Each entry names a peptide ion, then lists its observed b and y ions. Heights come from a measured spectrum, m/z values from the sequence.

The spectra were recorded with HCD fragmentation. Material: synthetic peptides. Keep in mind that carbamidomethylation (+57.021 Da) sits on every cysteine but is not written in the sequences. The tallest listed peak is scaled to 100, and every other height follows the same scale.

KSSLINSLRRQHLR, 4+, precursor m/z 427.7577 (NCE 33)
m=175.119 h=18 "y1",
m=216.134 h=1 "b2",
m=288.203 h=3 "y2",
m=322.192 h=1 "b6^2+",
m=355.214 h=1 "y5^2+",
m=355.884 h=1 "y8^3+",
m=393.899 h=1 "y9^3+",
m=416.250 h=1 "b4",
m=422.250 h=1 "b8^2+",
m=425.262 h=2 "y3",
m=431.593 h=4 "y10^3+",
m=469.288 h=6 "y11^3+",
m=498.299 h=26 "y12^3+",
m=500.301 h=1 "b9^2+",
m=511.971 h=1 "b13^3+",
m=527.310 h=100 "y13^3+",
m=533.323 h=1 "y8^2+",
m=590.344 h=4 "y9^2+",
m=646.887 h=5 "y10^2+",
m=703.429 h=3 "y11^2+",
m=746.945 h=1 "y12^2+"

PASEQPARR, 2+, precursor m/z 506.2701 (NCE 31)
m=169.097 h=59 "b2",
m=175.119 h=100 "y1",
m=250.159 h=3 "y4^2+",
m=256.129 h=24 "b3",
m=314.188 h=53 "y5^2+",
m=331.220 h=4 "y2",
m=378.709 h=8 "y6^2+",
m=385.172 h=31 "b4",
m=419.214 h=2 "b8^2+",
m=422.225 h=32 "y7^2+",
m=457.744 h=38 "y8^2+",
m=499.310 h=50 "y4",
m=513.230 h=21 "b5",
m=627.369 h=20 "y5",
m=681.320 h=3 "b7",
m=756.411 h=5 "y6",
m=837.421 h=38 "b8",
m=843.443 h=17 "y7",
m=914.480 h=12 "y8"

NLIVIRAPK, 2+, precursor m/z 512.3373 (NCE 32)
m=147.113 h=4 "y1",
m=228.134 h=60 "b2",
m=244.166 h=7 "y2",
m=315.203 h=3 "y3",
m=341.218 h=30 "b3",
m=342.232 h=5 "y6^2+",
m=398.774 h=25 "y7^2+",
m=440.287 h=4 "b4",
m=455.316 h=12 "y8^2+",
m=471.304 h=8 "y4",
m=553.371 h=3 "b5",
m=584.388 h=33 "y5",
m=683.456 h=100 "y6",
m=709.472 h=4 "b6",
m=780.509 h=6 "b7",
m=796.540 h=89 "y7",
m=909.624 h=1 "y8"

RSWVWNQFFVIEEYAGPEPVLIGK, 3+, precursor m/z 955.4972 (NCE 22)
m=147.113 h=3 "y1",
m=204.134 h=64 "y2",
m=317.218 h=16 "y3",
m=426.763 h=6 "y8^2+",
m=430.302 h=15 "y4",
m=455.274 h=1 "y9^2+",
m=479.238 h=1 "b7^2+",
m=490.792 h=2 "y10^2+",
m=529.288 h=6 "b4",
m=552.772 h=4 "b8^2+",
m=572.324 h=4 "y11^2+",
m=626.307 h=11 "b9^2+",
m=626.424 h=11 "y6",
m=675.841 h=24 "b10^2+",
m=715.367 h=5 "b5",
m=732.383 h=16 "b11^2+",
m=796.904 h=20 "b12^2+",
m=852.519 h=61 "y8",
m=861.425 h=48 "b13^2+",
m=909.540 h=100 "y9",
m=942.957 h=21 "b14^2+",
m=957.469 h=6 "b7",
m=978.476 h=21 "b15^2+",
m=980.578 h=38 "y10",
m=1006.986 h=10 "b16^2+",
m=1104.537 h=5 "b8",
m=1120.034 h=3 "b18^2+",
m=1143.641 h=15 "y11",
m=1218.095 h=4 "b20^2+",
m=1251.606 h=8 "b9",
m=1272.683 h=7 "y12",
m=1274.637 h=8 "b21^2+",
m=1331.179 h=9 "b22^2+",
m=1350.674 h=19 "b10",
m=1401.726 h=6 "y13",
m=1463.758 h=9 "b11",
m=1592.801 h=3 "b12",
m=1721.844 h=2 "b13",
m=1955.944 h=2 "b15"

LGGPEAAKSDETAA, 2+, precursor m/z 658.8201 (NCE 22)
m=161.092 h=27 "y2",
m=171.113 h=3 "b2",
m=228.134 h=3 "b3",
m=262.140 h=13 "y3",
m=325.187 h=1 "b4",
m=391.182 h=2 "y4",
m=454.230 h=10 "b5",
m=463.733 h=1 "b10^2+",
m=525.267 h=20 "b6",
m=528.254 h=5 "b11^2+",
m=545.257 h=27 "y11^2+",
m=573.767 h=27 "y12^2+",
m=578.778 h=57 "b12^2+",
m=596.304 h=30 "b7",
m=602.278 h=8 "y13^2+",
m=614.296 h=100 "b13^2+",
m=721.336 h=10 "y7",
m=724.399 h=5 "b8",
m=792.373 h=19 "y8",
m=811.431 h=2 "b9",
m=863.411 h=9 "y9",
m=926.458 h=3 "b10",
m=1055.500 h=16 "b11",
m=1089.506 h=2 "y11",
m=1146.527 h=3 "y12",
m=1156.548 h=20 "b12",
m=1203.549 h=3 "y13"

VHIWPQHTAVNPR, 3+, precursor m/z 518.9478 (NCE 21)
m=237.135 h=60 "b2",
m=272.172 h=3 "y2",
m=350.219 h=22 "b3",
m=381.208 h=1 "b6^2+",
m=386.215 h=2 "y3",
m=397.717 h=12 "y7^2+",
m=449.738 h=14 "b7^2+",
m=461.746 h=1 "y8^2+",
m=485.283 h=4 "y4",
m=500.262 h=16 "b8^2+",
m=510.273 h=66 "y9^2+",
m=535.780 h=4 "b9^2+",
m=536.298 h=7 "b4",
m=556.320 h=13 "y5",
m=585.314 h=2 "b10^2+",
m=603.312 h=53 "y10^2+",
m=657.368 h=19 "y6",
m=659.854 h=100 "y11^2+",
m=728.384 h=2 "y12^2+",
m=761.409 h=7 "b6",
m=794.427 h=4 "y7",
m=898.468 h=1 "b7",
m=1019.538 h=4 "y9"

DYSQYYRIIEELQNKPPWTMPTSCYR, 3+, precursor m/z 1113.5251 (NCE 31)
m=175.119 h=3 "y1",
m=279.098 h=5 "b2",
m=366.130 h=1 "b3",
m=392.176 h=1 "y6^2+",
m=488.712 h=1 "b7^2+",
m=494.188 h=2 "b4",
m=498.213 h=1 "y3",
m=545.254 h=1 "b8^2+",
m=601.260 h=1 "y9^2+",
m=649.786 h=5 "y10^2+",
m=657.251 h=2 "b5",
m=666.317 h=3 "b10^2+",
m=686.293 h=1 "y5",
m=698.313 h=100 "y11^2+",
m=730.838 h=4 "b11^2+",
m=762.360 h=6 "y12^2+",
m=783.345 h=20 "y6",
m=819.382 h=1 "y13^2+",
m=851.410 h=1 "b13^2+",
m=908.431 h=1 "b14^2+",
m=914.386 h=8 "y7",
m=939.953 h=1 "y15^2+",
m=976.416 h=3 "b7",
m=1004.474 h=1 "y16^2+",
m=1015.434 h=9 "y8",
m=1021.005 h=7 "b16^2+",
m=1089.500 h=4 "b8",
m=1162.571 h=1 "b18^2+",
m=1201.513 h=3 "y9",
m=1202.584 h=11 "b9",
m=1278.615 h=1 "b20^2+",
m=1298.566 h=19 "y10",
m=1331.627 h=6 "b10",
m=1395.618 h=59 "y11",
m=1460.669 h=9 "b11",
m=1523.713 h=1 "y12",
m=1573.753 h=8 "b12",
m=1637.756 h=1 "y13",
m=1701.812 h=5 "b13",
m=1815.855 h=3 "b14",
m=1943.950 h=7 "b15"

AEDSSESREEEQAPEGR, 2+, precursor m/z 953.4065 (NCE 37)
m=175.119 h=29 "y1",
m=201.087 h=24 "b2",
m=232.140 h=87 "y2",
m=316.114 h=18 "b3",
m=403.146 h=5 "b4",
m=458.236 h=55 "y4",
m=529.273 h=27 "y5",
m=600.784 h=5 "y10^2+",
m=644.300 h=58 "y11^2+",
m=657.331 h=27 "y6",
m=708.821 h=5 "y12^2+",
m=786.374 h=28 "y7",
m=795.853 h=100 "y14^2+",
m=853.367 h=17 "y15^2+",
m=862.354 h=8 "b8",
m=915.417 h=19 "y8",
m=991.396 h=6 "b9",
m=1044.459 h=31 "y9",
m=1120.439 h=13 "b10",
m=1249.481 h=17 "b11",
m=1377.540 h=12 "b12",
m=1448.577 h=18 "b13",
m=1674.672 h=10 "b15"

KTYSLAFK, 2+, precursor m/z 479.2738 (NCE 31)
m=147.113 h=36 "y1",
m=230.150 h=6 "b2",
m=294.181 h=43 "y2",
m=365.218 h=29 "y3",
m=393.213 h=1 "b3",
m=406.221 h=1 "b7^2+",
m=478.302 h=11 "y4",
m=480.245 h=2 "b4",
m=565.334 h=29 "y5",
m=593.329 h=5 "b5",
m=664.366 h=13 "b6",
m=728.398 h=63 "y6",
m=811.435 h=14 "b7",
m=829.445 h=100 "y7"